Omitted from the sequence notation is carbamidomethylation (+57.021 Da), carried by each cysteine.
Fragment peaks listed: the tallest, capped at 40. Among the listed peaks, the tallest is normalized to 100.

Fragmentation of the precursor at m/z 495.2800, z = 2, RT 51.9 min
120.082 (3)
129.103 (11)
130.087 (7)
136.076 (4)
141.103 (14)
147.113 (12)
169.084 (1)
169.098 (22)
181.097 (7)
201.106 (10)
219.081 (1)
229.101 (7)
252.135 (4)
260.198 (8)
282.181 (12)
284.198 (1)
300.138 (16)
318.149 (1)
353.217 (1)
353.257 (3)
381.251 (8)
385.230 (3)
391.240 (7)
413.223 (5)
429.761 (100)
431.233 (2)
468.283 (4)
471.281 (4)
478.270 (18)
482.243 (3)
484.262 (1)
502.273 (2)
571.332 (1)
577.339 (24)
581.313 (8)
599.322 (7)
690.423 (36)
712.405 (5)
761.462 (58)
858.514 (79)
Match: MPALVSMLK
Certainty: firm, 99%
PTMs: none
Formula: C44H80N10O11S2
Theoretical neutral mass: 988.5449 Da
Bond coverage: 8 of 8
Taxon: Homo sapiens
Fragment assignments: {"129.103": "y1-H2O", "130.087": "y1-NH3", "141.103": "int PA-CO", "147.113": "y1", "169.098": "int PA", "201.106": "a2", "219.081": "int SM", "229.101": "b2", "260.198": "y2", "282.181": "int PAL", "284.198": "int ALV", "300.138": "b3", "318.149": "int VSM", "381.251": "int PALV", "385.230": "a4", "391.240": "y3", "413.223": "b4", "429.761": "y8 2+", "431.233": "int LVSM", "468.283": "int PALVS", "478.270": "y4", "571.332": "a6", "577.339": "y5", "581.313": "b6-H2O", "599.322": "b6", "690.423": "y6", "761.462": "y7", "858.514": "y8"}

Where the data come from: Derived from Homo sapiens. The peptide ions were fragmented by HCD.